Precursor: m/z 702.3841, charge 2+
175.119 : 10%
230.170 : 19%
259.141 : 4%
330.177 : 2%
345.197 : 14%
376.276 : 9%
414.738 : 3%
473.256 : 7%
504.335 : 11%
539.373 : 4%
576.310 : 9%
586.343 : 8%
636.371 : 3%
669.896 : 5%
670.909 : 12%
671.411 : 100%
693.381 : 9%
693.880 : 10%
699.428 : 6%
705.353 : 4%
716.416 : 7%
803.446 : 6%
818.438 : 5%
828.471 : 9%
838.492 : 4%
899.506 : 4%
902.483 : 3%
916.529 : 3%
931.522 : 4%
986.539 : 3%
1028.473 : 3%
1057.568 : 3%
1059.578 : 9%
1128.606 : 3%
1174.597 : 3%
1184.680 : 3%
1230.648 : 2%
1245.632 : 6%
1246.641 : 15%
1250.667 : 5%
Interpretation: (+229.16)-DQLLEASAATR - confident, 99%
Modified residues: a TMT 6/10/11-plex tag on the N-terminus | Chemical formula: C56[13C]4H103N16[15N]O21 | Precursor mass error: -5.9 ppm | Bond coverage: 10 of 10 | Organism: Mus musculus | Measured neutral mass: 1402.754 Da | Stretches of unproven order: none
Labelled peaks:
175.119 : 10% y1
230.170 : 19% whole tag
259.141 : 4% y2-NH3
330.177 : 2% y3-NH3
345.197 : 14% b1
376.276 : 9% ?
414.738 : 3% ?
473.256 : 7% b2
504.335 : 11% ?
539.373 : 4% ?
576.310 : 9% y6
586.343 : 8% b3
636.371 : 3% ?
669.896 : 5% ?
670.909 : 12% ?
671.411 : 100% ?
693.381 : 9% p-H2O²⁺
693.880 : 10% p-NH3²⁺
699.428 : 6% b4
705.353 : 4% y7
716.416 : 7% ?
803.446 : 6% ?
818.438 : 5% y8
828.471 : 9% b5
838.492 : 4% ?
899.506 : 4% b6
902.483 : 3% ?
916.529 : 3% ?
931.522 : 4% y9
986.539 : 3% b7
1028.473 : 3% ?
1057.568 : 3% b8
1059.578 : 9% y10
1128.606 : 3% b9
1174.597 : 3% ?
1184.680 : 3% ?
1230.648 : 2% ?
1245.632 : 6% ?
1246.641 : 15% ?
1250.667 : 5% ?

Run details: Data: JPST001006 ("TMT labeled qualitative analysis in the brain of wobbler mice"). Sample from Mus musculus. The study compares brain proteomes of wobbler mice, a model of amyotrophic lateral sclerosis (ALS), with wild-type littermates. Samples were TMT-labelled, pooled and fractionated at high pH; each run is one fraction of the pooled mixture. Conditions of this sample: material: brain; tmt mix: wobbler and wild type; fraction: 5. Peptides were generated by digestion with trypsin. Acquisition was done on Q Exactive.